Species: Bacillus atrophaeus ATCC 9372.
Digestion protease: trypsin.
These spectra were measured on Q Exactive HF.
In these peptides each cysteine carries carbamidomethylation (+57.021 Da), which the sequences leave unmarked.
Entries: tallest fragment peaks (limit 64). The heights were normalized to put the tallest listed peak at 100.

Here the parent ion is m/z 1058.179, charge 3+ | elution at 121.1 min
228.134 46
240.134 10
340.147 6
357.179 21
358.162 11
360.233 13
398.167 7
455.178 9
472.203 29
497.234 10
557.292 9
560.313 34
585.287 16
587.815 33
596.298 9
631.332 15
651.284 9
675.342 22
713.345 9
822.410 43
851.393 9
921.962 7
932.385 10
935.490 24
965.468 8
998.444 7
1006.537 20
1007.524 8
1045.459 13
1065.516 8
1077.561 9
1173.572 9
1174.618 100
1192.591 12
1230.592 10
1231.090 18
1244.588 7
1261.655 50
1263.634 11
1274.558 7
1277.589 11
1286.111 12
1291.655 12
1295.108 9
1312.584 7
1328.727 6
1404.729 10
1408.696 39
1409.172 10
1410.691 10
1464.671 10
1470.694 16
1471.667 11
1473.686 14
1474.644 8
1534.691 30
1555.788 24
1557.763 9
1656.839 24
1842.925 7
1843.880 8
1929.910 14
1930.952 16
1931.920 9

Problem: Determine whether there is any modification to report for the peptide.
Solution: No, nothing to report.

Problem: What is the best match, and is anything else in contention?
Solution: NLEDLQNTDSISWTFFSPAAIFDAEGKR
Probability: 99%

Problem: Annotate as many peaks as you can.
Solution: 228.134 is b2, 240.134 is int(PAA), 340.147 is b3-17, 357.179 is b3, 358.162 is int(LED), 360.233 is y3, 455.178 is b4-17, 472.203 is b4, 557.292 is a5, 560.313 is y5, 585.287 is b5, 587.815 is y11(2+), 631.332 is y12(2+), 675.342 is y6, 713.345 is b6, 822.410 is y7, 921.962 is y16(2+), 935.490 is y8, 965.468 is y17(2+), 1006.537 is y9, 1077.561 is y10, 1173.572 is y21(2+), 1174.618 is y11, 1230.592 is y22(2+), 1231.090 is y22(2+) iso1, 1261.655 is y12, 1286.111 is y23-17(2+), 1312.584 is b12-18, 1464.671 is y26-17(2+), 1555.788 is y14, 1656.839 is y15, 1842.925 is y16

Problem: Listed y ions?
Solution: y3, y5, y6, y7, y8, y9, y10, y11, y12, y14, y15, y16, y17, y21 and y22.

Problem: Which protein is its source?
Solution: Oxidoreductase (BATR1942_16265, A0ABM5M227), residues 135 to 162.

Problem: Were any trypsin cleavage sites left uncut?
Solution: Cleavage did not occur after K27; the total is 1.